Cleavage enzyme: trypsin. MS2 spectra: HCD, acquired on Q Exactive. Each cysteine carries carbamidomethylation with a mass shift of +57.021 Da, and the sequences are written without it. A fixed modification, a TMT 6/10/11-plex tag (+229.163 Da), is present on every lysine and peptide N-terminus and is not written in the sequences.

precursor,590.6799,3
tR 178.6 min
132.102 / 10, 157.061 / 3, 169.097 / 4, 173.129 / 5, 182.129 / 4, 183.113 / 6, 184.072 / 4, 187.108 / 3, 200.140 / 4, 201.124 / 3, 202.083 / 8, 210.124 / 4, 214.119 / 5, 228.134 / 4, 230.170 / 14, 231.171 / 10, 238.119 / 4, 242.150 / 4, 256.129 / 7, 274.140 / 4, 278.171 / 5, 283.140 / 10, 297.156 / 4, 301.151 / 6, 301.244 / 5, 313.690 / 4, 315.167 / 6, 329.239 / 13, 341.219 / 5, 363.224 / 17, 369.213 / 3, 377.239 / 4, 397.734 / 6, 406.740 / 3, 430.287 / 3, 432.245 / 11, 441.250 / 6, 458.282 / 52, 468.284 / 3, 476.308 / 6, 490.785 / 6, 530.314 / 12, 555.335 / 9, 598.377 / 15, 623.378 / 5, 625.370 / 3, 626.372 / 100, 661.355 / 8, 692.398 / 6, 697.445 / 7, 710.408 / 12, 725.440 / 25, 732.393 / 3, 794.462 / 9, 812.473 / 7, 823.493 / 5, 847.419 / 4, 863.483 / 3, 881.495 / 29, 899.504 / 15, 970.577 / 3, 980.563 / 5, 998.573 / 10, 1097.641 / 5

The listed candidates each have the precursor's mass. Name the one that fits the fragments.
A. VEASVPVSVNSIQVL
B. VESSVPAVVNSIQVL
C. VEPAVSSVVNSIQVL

Option C. Tally of matched b and y ions: 7 for A, 7 for B and 11 for C.

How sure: 0.99
Marked peaks:
y1 132.102
int PA 169.097
int SI-CO 173.129
int SI-H2O 183.113
int NS-H2O 184.072
int VS 187.108
int QV-CO 200.140
int SI 201.124
int NS 202.083
int VN 214.119
int QV 228.134
cleaved tag 230.170
y2 231.171
int IQ 242.150
int VSS-H2O 256.129
int VSS 274.140
int VNS-H2O 283.140
int NSI-H2O 297.156
int VNS 301.151
a1 301.244
int NSI 315.167
b1 329.239
y3-H2O 341.219
a2 430.287
b2 458.282
b3 555.335
a4 598.377
b4 626.372
a5 697.445
b5 725.440
b6-H2O 794.462
b6 812.473
b7-H2O 881.495
b7 899.504
a8 970.577
b8-H2O 980.563
b8 998.573
b9 1097.641